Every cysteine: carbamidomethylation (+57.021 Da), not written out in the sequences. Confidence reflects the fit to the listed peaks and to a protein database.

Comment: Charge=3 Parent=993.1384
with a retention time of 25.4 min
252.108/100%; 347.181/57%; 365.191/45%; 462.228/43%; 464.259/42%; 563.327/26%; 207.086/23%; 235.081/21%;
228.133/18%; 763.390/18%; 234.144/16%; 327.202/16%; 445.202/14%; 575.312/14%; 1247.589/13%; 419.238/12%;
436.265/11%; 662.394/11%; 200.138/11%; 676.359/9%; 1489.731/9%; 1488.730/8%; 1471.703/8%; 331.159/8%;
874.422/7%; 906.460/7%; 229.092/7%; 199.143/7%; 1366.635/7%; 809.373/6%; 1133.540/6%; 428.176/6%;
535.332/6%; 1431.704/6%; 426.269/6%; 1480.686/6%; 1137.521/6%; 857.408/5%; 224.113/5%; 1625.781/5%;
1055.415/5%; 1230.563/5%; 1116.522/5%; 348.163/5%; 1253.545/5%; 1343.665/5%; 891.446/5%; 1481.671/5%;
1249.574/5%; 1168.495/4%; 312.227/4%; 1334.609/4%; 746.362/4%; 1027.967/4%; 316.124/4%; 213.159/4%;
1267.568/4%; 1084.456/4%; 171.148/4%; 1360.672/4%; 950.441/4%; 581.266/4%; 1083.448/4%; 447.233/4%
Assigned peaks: 234.144 (y_2 +SK), 462.228 (y_4 +NN), 575.312 (y_5 +I), 676.359 (y_6 +T), 763.390 (y_7 +S), 891.446 (y_8 +Q), 1133.540 (y_10 +NQ), 1247.589 (y_11 +N), 1360.672 (y_12 +I), 1431.704 (y_13 +A), 1488.730 (y_14 +G), 1625.781 (y_15 +H), 252.108 (b_2 +HN), 365.191 (b_3 +L), 464.259 (b_4 +V), 563.327 (b_5 +V), 662.394 (b_6 +V), 906.460 (b_8 +ED), 1137.521 (b_10 +CA), 809.373 (b_15++), 331.159 (y_3-NH3), 445.202 (y_4-NH3), 746.362 (y_7-NH3), 874.422 (y_8-NH3), 1116.522 (y_10-NH3), 1230.563 (y_11-NH3), 1471.703 (y_14-NH3), 1027.967 (y_19-NH3++), 235.081 (b_2-NH3), 347.181 (b_3-H2O), 348.163 (b_3-NH3), 447.233 (b_4-NH3), 1334.609 (b_12-H2O), 224.113 (a_2), 436.265 (a_4), 535.332 (a_5), 171.148 (internal-VV-CO), 199.143 (internal-VV), 200.138 (internal-NL-CO), 213.159 (internal-LV), 228.133 (internal-NL), 229.092 (internal-NN), 312.227 (internal-LVV), 316.124 (internal-NNS), 327.202 (internal-NLV), 426.269 (internal-NLVV), 1489.731 (y_14 13C)
Best candidate: HNLVVVEDCAQSHGAINNQQSTINNSK - near certain
Mods: only the fixed ones
Molecular formula: C121H197N41O45S
Theoretical neutral mass: 2976.4108 Da
Precursor error: -5.8 ppm
Share of listed intensity explained: 86%
Bonds covered: 19 of 26
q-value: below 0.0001
Protein: DegT/DnrJ/EryC1/StrS aminotransferase (Fjoh_2237, A5FHR1)
Position in protein: 153-179
Taxon: Flavobacterium johnsoniae
Measured neutral mass: 2976.393 Da

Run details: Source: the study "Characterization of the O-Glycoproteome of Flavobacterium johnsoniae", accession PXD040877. The analysed material came from Flavobacterium johnsoniae UW101. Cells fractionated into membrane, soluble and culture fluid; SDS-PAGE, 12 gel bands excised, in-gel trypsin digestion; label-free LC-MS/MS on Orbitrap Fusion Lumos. Recorded for this sample: strain: UW101; material: soluble fraction; extract: SDS-PAGE gel bands, trypsin digest. The protein sample was treated with trypsin for digestion. Analysis was carried out on Orbitrap Fusion Lumos.